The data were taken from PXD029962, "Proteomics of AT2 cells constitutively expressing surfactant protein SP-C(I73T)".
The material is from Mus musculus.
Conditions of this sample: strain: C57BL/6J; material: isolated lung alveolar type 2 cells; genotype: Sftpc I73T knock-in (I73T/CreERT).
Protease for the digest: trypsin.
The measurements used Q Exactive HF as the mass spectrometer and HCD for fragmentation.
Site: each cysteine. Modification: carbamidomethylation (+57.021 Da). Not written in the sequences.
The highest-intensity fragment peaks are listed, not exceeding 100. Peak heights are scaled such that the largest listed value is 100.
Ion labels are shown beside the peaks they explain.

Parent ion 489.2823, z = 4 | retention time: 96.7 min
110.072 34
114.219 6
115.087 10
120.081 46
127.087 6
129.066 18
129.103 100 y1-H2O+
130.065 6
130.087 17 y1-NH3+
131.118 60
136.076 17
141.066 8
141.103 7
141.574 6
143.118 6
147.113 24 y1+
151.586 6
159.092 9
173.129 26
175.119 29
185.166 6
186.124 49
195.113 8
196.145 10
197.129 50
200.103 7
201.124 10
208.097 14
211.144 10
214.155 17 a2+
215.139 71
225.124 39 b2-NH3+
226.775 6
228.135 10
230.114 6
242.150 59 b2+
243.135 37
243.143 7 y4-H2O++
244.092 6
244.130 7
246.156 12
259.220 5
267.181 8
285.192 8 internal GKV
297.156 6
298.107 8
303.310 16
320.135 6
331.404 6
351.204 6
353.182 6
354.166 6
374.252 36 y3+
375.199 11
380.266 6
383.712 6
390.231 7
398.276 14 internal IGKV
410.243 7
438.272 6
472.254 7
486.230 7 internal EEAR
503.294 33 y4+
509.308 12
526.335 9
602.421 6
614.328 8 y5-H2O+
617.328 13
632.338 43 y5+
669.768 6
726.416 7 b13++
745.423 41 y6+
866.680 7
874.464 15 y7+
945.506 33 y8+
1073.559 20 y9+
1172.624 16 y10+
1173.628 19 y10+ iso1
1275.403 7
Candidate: LQIEIGKVQAELEEARK (confident)
Calculated monoisotopic mass: 1953.0895 Da
Matched intensity: 41%
Cleavages seen: 10 of 16
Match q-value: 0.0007
Taxon: Mus musculus